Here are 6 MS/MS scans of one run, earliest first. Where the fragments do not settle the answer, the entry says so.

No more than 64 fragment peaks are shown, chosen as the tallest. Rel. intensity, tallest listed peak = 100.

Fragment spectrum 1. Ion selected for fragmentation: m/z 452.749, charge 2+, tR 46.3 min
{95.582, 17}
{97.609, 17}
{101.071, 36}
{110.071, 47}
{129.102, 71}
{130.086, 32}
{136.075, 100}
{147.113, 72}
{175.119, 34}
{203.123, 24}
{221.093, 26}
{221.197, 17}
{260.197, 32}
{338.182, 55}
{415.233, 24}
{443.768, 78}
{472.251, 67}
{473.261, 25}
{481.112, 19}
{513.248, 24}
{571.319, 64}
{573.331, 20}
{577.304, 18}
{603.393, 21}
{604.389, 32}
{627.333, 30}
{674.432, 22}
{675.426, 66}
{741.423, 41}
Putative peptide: YGLVGPNGK - 95%
Fragment assignments: y1 147.113; y4 415.233; y5 472.251; y6 571.319; y8 741.423; b2 221.093; y1-H2O 129.102; y1-NH3 130.086; imm Y 136.075

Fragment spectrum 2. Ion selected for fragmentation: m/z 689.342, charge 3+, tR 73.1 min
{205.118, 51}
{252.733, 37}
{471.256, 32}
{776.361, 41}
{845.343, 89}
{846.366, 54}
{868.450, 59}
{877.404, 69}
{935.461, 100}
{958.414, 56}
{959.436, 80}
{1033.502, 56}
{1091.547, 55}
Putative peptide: EERSVPTAYRMSGSPGVSR - 50%
Fragment assignments: y9 877.404; b9 1033.502; b14²⁺ 776.361

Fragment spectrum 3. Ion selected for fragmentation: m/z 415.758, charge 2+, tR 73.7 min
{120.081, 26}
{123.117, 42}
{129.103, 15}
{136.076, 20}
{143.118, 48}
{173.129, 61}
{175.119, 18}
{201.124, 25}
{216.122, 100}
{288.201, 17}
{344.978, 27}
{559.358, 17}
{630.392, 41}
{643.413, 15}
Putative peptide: SLASLALR - 85%
Fragment assignments: y1 175.119; y2 288.201; y5 559.358; y6 630.392; b2 201.124; a2 173.129

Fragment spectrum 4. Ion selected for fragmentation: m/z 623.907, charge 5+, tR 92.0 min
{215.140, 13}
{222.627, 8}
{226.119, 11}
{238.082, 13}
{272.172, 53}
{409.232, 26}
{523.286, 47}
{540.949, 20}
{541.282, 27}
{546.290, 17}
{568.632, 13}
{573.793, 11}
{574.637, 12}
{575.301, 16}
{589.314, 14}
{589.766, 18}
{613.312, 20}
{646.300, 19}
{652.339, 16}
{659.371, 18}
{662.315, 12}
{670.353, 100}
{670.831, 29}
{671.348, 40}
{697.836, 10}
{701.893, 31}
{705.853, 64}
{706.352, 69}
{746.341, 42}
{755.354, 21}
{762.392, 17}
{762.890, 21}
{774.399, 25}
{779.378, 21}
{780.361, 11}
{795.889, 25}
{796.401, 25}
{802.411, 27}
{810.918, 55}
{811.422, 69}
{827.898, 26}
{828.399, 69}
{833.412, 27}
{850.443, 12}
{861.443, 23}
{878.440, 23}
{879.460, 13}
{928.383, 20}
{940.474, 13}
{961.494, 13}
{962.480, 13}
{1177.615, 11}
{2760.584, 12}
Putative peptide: no reliable match

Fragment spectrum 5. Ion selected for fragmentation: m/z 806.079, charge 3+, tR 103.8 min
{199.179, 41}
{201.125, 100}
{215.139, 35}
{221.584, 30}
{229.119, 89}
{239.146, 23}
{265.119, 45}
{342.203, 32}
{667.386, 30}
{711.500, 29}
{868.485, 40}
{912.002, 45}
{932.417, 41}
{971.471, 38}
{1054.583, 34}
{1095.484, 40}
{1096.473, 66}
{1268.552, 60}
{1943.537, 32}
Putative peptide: unidentified

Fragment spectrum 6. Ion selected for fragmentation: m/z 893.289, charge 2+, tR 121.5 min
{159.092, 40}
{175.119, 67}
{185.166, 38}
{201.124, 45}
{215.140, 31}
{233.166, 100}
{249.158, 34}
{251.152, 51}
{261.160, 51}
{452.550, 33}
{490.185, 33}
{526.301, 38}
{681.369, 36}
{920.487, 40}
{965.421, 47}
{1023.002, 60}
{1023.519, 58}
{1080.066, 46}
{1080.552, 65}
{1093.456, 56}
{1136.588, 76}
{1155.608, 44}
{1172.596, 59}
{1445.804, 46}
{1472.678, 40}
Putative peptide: unknown

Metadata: Species of origin: Mus musculus. The protein sample was treated with trypsin for digestion. How were the spectra acquired? On Orbitrap Exploris 480, using HCD.